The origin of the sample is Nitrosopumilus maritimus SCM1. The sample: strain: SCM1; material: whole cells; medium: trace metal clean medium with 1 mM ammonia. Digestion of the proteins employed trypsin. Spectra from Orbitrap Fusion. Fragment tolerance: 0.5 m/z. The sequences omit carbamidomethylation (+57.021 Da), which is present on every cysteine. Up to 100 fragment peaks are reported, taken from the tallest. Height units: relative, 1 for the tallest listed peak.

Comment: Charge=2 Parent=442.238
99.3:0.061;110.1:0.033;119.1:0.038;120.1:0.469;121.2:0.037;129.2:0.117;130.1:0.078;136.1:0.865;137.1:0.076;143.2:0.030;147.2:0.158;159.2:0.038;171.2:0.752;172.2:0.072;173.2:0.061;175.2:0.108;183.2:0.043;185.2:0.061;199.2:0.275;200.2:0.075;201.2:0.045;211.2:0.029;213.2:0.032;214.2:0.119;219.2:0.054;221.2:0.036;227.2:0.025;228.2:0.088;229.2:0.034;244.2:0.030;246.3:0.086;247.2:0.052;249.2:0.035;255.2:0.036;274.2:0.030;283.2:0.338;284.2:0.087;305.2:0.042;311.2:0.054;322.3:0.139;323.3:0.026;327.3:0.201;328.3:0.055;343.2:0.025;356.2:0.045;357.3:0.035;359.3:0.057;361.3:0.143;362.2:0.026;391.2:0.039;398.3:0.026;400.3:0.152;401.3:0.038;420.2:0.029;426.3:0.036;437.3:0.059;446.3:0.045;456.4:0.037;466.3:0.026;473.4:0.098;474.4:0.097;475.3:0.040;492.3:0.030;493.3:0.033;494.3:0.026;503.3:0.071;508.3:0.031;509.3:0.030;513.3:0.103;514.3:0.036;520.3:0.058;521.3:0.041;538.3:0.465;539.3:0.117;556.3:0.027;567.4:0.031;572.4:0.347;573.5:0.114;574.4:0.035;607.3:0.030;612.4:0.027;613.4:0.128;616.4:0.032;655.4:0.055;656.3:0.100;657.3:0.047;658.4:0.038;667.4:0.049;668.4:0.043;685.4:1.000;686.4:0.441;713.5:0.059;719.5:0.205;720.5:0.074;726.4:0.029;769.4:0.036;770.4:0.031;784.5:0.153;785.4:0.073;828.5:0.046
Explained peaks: 120.1 -> F immonium; 171.2 -> a2; 199.2 -> b2; 305.2 -> y2-NH3; 322.3 -> y2; 437.3 -> y3; 520.3 -> y4-H2O; 538.3 -> y4; 539.3 -> y4 isotope; 667.4 -> y5-H2O; 685.4 -> y5; 686.4 -> y5 isotope; 784.5 -> y6; 785.4 -> y6 isotope
Proposed peptide: VVFTDRF
Estimated probability: 99%
Other candidates: none close
Mods: none; Molecular formula: C42H62N10O11; Explained intensity: 39%; Cleavages seen: 5 of 6; Species: Nitrosopumilus maritimus; Observed mass: 882.461 Da